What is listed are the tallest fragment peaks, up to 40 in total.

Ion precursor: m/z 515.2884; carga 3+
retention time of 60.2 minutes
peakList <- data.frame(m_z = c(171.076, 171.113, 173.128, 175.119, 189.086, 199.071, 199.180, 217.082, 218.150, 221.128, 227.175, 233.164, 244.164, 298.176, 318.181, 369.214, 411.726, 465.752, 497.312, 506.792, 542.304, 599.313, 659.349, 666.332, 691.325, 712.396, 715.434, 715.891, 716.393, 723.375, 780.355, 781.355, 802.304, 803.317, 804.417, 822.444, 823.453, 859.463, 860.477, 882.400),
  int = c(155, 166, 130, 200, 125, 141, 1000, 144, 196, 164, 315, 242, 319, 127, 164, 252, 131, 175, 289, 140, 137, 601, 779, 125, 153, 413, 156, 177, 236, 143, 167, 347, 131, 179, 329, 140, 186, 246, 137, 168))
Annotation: 199.180 [a2] | 227.175 [b2] | 244.164 [y2] | 298.176 [int. LSP] | 542.304 [y10-H2O²⁺] | 659.349 [y12²⁺] | 715.434 [y7] | 715.891 [y13²⁺] | 716.393 [y13²⁺ iso1]
Interpretation: IISEEEKLTGLSPK, 0.90
PTMs: none
Molecular formula: C68H118N16O24
Calculated monoisotopic mass: 1542.8505 Da
Share of listed intensity explained: 34%
Cleavages seen: 4 of 13
Order not fixed by the main ion series: S3-K7, L8-S12, P13-K14

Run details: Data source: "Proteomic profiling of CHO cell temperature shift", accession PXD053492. The sample material stems from Cricetulus griseus. Experimental condition: strain: CHO-K1 (monoclonal antibody producing); material: cells; medium: SFM-II; treatment: temperature shift to 31 °C. Digestion: trypsin. Acquired on Orbitrap Eclipse with HCD.